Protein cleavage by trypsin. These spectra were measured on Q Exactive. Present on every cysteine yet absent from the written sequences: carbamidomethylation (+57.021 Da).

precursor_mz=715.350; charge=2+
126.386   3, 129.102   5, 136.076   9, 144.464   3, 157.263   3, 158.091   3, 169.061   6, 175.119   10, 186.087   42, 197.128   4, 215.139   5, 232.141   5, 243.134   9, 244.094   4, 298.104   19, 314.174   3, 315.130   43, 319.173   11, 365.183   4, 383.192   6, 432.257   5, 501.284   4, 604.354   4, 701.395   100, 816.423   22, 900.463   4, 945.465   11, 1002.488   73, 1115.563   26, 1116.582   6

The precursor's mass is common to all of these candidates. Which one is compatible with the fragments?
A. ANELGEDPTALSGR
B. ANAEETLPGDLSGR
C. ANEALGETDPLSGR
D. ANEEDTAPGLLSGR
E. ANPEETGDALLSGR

Best fit: A

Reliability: 99%
Fragment annotation:
158.091 a2
169.061 b2-17
175.119 y1
186.087 b2
215.139 internal EL-28
232.141 y2
243.134 internal EL
244.094 internal NE
298.104 b3-17
315.130 b3
319.173 y3
432.257 y4
701.395 y7
816.423 y8
945.465 y9
1002.488 y10
1115.563 y11